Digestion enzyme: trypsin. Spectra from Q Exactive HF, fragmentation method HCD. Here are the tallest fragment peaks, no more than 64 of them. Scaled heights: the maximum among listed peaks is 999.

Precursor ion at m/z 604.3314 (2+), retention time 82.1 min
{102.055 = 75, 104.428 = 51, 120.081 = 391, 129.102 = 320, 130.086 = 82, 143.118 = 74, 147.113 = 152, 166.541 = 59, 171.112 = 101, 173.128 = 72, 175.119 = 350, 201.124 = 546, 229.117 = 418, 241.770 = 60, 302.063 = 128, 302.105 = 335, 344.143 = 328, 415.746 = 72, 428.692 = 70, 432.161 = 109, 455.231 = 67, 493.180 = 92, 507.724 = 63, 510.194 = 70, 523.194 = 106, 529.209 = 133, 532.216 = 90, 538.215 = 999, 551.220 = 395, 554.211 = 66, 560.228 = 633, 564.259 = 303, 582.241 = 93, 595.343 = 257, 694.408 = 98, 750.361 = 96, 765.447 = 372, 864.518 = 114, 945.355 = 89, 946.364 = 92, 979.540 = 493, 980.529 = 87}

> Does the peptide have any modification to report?
Negative.

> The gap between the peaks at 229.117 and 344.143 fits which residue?
The spacing of 115.026 matches aspartate (D), whose residue mass is 115.027.

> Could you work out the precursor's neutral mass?
First m/z − 1.00728, then × 2: 1206.648 Da.

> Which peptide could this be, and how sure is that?
VEDVAVFSLTK, 99%

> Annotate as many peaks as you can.
a2 = 201.124, y9 = 979.540, b2 = 229.117, F immonium = 120.081, y7 = 765.447, b3 = 344.143, y1-H2O = 129.102, y5 = 595.343, y1 = 147.113, y8 = 864.518, y6 = 694.408, y1-NH3 = 130.086, E immonium = 102.055

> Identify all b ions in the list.
b2 and b3.

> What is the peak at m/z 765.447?
You are looking at y7 at m/z 765.447, which corresponds to the last 7 residues (AVFSLTK), charge 1+.

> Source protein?
PTS sugar transporter subunit IIA (BSQ49_00120, A0A3S6QMA8, Liquorilactobacillus hordei), residues 26 to 36.